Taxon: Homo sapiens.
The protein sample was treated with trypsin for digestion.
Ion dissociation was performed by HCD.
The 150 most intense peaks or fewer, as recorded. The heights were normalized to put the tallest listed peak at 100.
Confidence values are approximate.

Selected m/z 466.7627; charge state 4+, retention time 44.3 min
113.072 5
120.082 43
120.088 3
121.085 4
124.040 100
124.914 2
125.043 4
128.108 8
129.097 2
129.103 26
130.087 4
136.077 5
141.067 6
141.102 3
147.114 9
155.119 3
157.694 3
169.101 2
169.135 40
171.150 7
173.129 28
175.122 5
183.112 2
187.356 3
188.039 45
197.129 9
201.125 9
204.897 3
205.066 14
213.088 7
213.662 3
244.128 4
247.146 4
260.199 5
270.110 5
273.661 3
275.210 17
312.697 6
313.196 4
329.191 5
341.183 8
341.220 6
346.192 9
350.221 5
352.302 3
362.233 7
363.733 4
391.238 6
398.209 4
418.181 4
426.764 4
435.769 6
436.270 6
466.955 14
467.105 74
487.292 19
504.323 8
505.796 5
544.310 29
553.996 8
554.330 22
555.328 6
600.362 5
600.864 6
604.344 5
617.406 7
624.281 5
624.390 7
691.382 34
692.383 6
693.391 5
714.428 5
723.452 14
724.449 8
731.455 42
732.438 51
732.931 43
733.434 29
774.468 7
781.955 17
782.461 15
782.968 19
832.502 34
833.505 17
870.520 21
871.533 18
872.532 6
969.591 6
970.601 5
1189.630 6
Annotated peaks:
147.114 y1
275.210 y2
487.292 y4
544.310 y5
691.382 y6
346.192 y6(2+)
732.438 y13(2+)
781.955 y14(2+)
553.996 y15(3+)
205.066 b2
129.103 y1-18
130.087 y1-17
141.067 b2-64
270.110 int(GPD)
341.183 int(PDK)
398.209 int(GPDK)
624.390 int(PVTARV)
120.082 imm(F)
121.085 imm(F) isotope
692.383 y6 isotope
693.391 y6 2nd isotope
782.461 y14(2+) isotope
782.968 y14(2+) 2nd isotope
Peptide matches:
- GM[Oxidation]PVTARVVFVFGPDKK	0.90
Chemical formula: C86H138N22O22S; Theoretical neutral mass: 1863.0077 Da; Share of listed intensity explained: 31%; Bonds covered: 8 of 16; Protein: Peroxiredoxin-6 (PRDX6, P30041); Location: 126-142; Species: Homo sapiens; Precursor neutral mass: 1863.022 Da; Order not fixed by the main ion series: G1-M2, T5-V11, P14-D15